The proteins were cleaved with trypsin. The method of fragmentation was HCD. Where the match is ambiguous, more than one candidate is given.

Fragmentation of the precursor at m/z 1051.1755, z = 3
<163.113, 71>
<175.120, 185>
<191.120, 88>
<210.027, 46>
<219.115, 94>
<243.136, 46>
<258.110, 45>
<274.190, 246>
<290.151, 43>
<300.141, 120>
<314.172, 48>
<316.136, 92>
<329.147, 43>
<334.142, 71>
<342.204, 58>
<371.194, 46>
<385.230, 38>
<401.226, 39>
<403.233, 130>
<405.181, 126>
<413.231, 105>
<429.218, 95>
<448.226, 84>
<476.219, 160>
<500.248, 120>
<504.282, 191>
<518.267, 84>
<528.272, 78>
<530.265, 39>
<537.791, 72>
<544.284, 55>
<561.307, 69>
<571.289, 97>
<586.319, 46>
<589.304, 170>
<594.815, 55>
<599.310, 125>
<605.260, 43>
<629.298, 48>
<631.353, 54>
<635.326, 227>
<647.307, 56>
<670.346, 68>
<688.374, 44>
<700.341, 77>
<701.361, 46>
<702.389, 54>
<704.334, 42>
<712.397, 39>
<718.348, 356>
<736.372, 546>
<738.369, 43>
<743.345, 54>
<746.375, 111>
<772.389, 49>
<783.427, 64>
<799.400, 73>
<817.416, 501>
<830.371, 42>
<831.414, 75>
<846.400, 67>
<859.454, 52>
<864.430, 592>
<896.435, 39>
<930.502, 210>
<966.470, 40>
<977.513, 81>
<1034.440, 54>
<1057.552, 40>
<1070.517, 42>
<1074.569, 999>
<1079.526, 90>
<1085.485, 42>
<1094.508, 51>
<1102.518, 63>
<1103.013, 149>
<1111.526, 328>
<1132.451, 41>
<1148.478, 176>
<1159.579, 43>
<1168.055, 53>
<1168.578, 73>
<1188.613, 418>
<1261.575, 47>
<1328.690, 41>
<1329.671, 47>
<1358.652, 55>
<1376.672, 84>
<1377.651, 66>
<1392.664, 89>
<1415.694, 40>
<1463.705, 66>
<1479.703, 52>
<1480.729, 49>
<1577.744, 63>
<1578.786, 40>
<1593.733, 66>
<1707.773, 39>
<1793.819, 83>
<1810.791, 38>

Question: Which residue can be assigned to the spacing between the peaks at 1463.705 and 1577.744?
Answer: Between the peaks lies a gap of 114.039, matching asparagine (N), for which the residue mass is 114.043.

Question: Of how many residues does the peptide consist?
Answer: It has 29 residues.

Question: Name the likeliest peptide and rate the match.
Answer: AFADALEVIPM[Oxidation]ALSENSGMNPIQTMTEVR (90%); alternatively AFADALEVIPMALSENSGM[Oxidation]NPIQTMTEVR (10%)

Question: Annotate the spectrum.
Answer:
y(1)+: 175.120
y(2)+: 274.190
y(3)+: 403.233
y(4)+: 504.282
y(5)+: 635.326
y(6)+: 736.372
y(7)+: 864.430
y(8)+: 977.513
y(9)+: 1074.569
y(9)++: 537.791
y(10)+: 1188.613
y(10)++: 594.815
y(12)+: 1376.672
y(13)+: 1463.705
y(14)+: 1577.744
y(16)+: 1793.819
y(20)++: 1111.526
b(2)+: 219.115
b(3)+: 290.151
b(4)+: 405.181
b(5)+: 476.219
b(6)+: 589.304
b(7)+: 718.348
b(8)+: 817.416
b(9)+: 930.502
y(9)-NH3+: 1057.552
y(20)-CH4SO++: 1079.526
y(20)-H2O++: 1102.518
y(20)-NH3++: 1103.013
y(24)-H2O++: 1329.671
b(6)-H2O+: 571.289
b(7)-H2O+: 700.341
b(8)-H2O+: 799.400
a(2)+: 191.120
a(5)+: 448.226
a(6)+: 561.307
LE internal: 243.136
ADA internal: 258.110
ALE internal: 314.172
PM[Oxidation]A internal: 316.136
FAD internal: 334.142
LEV internal: 342.204
ADAL internal: 371.194
IPM[Oxidation]A internal: 429.218